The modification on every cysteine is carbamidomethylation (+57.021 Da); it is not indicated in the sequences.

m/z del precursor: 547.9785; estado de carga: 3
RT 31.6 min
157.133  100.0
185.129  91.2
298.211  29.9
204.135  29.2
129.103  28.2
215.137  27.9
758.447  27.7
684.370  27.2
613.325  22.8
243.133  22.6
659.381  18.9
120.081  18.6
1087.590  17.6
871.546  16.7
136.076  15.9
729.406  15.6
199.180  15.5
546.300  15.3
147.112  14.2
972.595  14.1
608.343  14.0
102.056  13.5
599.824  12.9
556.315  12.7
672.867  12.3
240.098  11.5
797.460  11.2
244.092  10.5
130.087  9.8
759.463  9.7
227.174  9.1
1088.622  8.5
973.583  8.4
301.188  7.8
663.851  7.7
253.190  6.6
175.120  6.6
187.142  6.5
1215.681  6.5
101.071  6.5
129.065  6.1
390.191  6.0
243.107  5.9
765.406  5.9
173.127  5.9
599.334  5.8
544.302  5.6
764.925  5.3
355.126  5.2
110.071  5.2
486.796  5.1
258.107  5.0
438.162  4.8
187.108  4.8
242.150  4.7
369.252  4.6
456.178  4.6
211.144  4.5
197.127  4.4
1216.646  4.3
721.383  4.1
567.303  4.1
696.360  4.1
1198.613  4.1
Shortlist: {"LALEQDTLVIRGEGK": 0.99}
Modifications: none
Chemical formula: C71H124N20O24
Monoisotopic mass: 1640.9097 Da
Matched intensity: 66%
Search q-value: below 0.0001
Protein match: 23.6 kDa heat shock protein, mitochondrial (HSP23.6, Q96331)
Species: Arabidopsis thaliana
Order not shown by the fragments: G12-E13
Peak annotations:
* 157.13 = a2
* 185.13 = b2
* 298.21 = b3
* 204.14 = y2
* 129.10 = y1-H2O
* 758.45 = y7
* 243.13 = int LE
* 659.38 = y6
* 1087.59 = y10
* 871.55 = y8
* 729.41 = y13^2
* 546.30 = y5
* 147.11 = y1
* 972.60 = y9
* 608.34 = y11^2
* 102.06 = imm. E
* 599.82 = y11-NH3^2
* 672.87 = y12^2
* 240.10 = int EQ-H2O
* 244.09 = int QD
* 130.09 = y1-NH3
* 663.85 = y12-H2O^2
* 1215.68 = y11
* 101.07 = imm. Q
* 390.19 = y4
* 599.33 = y11-H2O^2
* 544.30 = y10^2
* 764.93 = y14^2
* 486.80 = y9^2
* 258.11 = int EQ
* 187.11 = y2-NH3

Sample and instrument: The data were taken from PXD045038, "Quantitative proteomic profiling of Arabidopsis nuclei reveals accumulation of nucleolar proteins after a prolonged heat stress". Sample: Arabidopsis thaliana. The sample: strain: Col-0; material: seedling nuclei; time: 15-day-old seedlings; medium: MS medium with 1% sucrose; extract: nuclear protein extract. Digestion: trypsin. MS/MS acquired on Q Exactive Plus.